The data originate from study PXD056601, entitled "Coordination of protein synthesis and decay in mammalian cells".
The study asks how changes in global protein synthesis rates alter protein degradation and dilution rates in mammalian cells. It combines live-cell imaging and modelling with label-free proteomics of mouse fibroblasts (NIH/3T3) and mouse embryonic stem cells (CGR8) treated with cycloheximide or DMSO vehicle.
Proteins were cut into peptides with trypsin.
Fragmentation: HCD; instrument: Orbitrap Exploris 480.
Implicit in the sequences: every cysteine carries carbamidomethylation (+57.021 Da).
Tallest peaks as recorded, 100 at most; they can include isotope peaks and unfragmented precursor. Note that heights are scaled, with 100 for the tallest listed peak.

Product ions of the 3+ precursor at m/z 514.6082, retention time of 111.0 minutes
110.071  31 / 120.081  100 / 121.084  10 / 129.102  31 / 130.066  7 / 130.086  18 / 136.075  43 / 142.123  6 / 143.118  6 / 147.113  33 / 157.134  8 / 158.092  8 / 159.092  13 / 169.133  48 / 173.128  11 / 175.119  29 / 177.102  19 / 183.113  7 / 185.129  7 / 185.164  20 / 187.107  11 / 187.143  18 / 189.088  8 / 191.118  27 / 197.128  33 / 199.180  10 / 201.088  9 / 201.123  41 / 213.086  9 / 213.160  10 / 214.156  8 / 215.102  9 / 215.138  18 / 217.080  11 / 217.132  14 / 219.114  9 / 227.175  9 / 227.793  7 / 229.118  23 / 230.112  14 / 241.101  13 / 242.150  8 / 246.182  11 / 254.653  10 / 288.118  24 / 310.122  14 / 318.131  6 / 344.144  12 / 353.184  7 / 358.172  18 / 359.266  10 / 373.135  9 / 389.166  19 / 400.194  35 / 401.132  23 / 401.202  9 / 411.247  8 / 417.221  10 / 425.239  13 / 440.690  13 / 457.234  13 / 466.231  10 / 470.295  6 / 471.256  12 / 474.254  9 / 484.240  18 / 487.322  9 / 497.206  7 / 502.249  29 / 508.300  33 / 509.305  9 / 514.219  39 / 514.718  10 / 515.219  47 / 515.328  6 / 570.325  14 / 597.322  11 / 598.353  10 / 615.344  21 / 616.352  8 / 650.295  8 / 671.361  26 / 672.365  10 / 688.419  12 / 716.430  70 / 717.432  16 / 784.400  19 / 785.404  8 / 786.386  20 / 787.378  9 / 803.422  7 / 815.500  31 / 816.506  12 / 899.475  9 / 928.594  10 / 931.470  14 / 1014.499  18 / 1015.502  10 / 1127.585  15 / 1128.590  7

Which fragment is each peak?
175.119 [y1], 411.247 [y3], 508.300 [y4], 254.653 [y4(2+)], 671.361 [y5], 786.386 [y6], 899.475 [y7], 1014.499 [y8], 1127.585 [y9], 219.114 [b2], 158.092 [y1-NH3], 191.118 [a2], 344.144 [int DID], 425.239 [int PVLD], 110.071 [Imm-H], 120.081 [Imm-F], 136.075 [Imm-Y], 121.084 [Imm-F iso1], 509.305 [y4 iso1], 672.365 [y5 iso1], 1015.502 [y8 iso1], 1128.590 [y9 iso1]

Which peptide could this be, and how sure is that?
1. AFPVLDIDYPHVR | 99%
Looks chimeric with: ITSEALLVTQQLVK, charge 3, m/z 514.97; its peaks: 147.113 [y1], 215.138 [b2], 246.182 [y2], 359.266 [y3], 487.322 [y4], 502.249 [b5], 716.430 [y6], 815.500 [y7]